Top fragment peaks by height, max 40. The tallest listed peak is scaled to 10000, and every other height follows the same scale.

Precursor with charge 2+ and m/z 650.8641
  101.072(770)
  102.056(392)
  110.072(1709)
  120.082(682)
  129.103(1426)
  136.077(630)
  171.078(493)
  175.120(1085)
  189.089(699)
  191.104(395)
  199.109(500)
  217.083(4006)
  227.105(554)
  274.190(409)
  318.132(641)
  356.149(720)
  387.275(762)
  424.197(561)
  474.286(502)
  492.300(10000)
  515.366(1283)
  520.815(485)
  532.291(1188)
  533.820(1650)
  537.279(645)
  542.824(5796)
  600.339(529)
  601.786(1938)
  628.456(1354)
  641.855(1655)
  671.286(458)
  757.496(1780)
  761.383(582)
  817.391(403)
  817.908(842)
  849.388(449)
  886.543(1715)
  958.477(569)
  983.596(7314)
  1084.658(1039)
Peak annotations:
* 175.120 = y1
* 274.190 = y2
* 387.275 = y3
* 515.366 = y4
* 628.456 = y5
* 757.496 = y6
* 886.543 = y7
* 983.596 = y8
* 492.300 = y8^2
* 542.824 = y9^2
* 600.339 = y10^2
* 217.083 = b2
* 318.132 = b3
* 533.820 = y9-18^2
* 189.089 = a2
* 641.855 = parent-18^2
* 199.109 = internal TP
* 227.105 = internal PE
* 356.149 = internal PEE
* 102.056 = Imm-E
Best match: TDTPEEIKLVR
P(correct): 99%
Theoretical neutral mass: 1299.7034 Da
Precursor error: +7.8 ppm
Backbone bonds with an ion: 10 of 10
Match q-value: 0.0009
From protein: Formate--tetrahydrofolate ligase (fhs, A0A1M6DXT7)
Location: 412-422
Measured neutral mass: 1299.714 Da
Termini: one end was not made by the enzyme
Order not fixed by the main ion series: none

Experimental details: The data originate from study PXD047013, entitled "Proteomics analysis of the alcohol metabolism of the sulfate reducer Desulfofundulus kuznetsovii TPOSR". Biological source: Desulfofundulus sp. TPOSR. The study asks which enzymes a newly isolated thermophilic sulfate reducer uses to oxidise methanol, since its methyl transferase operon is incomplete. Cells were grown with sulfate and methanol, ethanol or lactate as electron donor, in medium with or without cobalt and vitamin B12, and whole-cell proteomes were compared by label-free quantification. Experimental condition: strain: TPOSR (DSM 110707); genome: GCF_011393055.1; material: cells; treatment: methanol (20 mM) as electron donor; time: mid-exponential phase. Proteolysis was carried out with trypsin. These are HCD spectra acquired on Orbitrap Exploris 480.